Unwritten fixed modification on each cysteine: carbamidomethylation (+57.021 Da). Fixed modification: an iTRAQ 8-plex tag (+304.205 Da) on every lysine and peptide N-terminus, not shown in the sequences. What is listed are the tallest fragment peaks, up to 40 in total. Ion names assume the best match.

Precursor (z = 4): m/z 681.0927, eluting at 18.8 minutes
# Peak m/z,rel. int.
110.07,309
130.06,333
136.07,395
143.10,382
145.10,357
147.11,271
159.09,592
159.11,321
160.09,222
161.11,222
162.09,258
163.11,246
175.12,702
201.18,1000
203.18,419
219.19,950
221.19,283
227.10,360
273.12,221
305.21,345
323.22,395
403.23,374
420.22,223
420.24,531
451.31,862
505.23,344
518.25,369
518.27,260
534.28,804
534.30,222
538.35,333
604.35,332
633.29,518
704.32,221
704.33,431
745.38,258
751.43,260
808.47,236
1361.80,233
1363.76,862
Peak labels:
  159.09 imm W
  175.12 y1
  273.12 y2-NH3
  403.23 y3
  420.24 b1
  518.25 y4
  534.28 b2
  633.29 y5
  704.32 y6
  745.38 b4
  1363.76 b6
Proposed sequence: DNPNWKPENWQAN[+0.9840]DIDR
Estimated probability: 98%
Calculated monoisotopic mass: 2720.3404 Da | Explained intensity: 34% | Bonds covered: 9 of 16 | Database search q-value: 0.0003 | Measured neutral mass: 2720.342 Da

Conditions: This one is from Arachis hypogaea. For digestion, trypsin was used. Mass spectrometer used: TripleTOF 5600.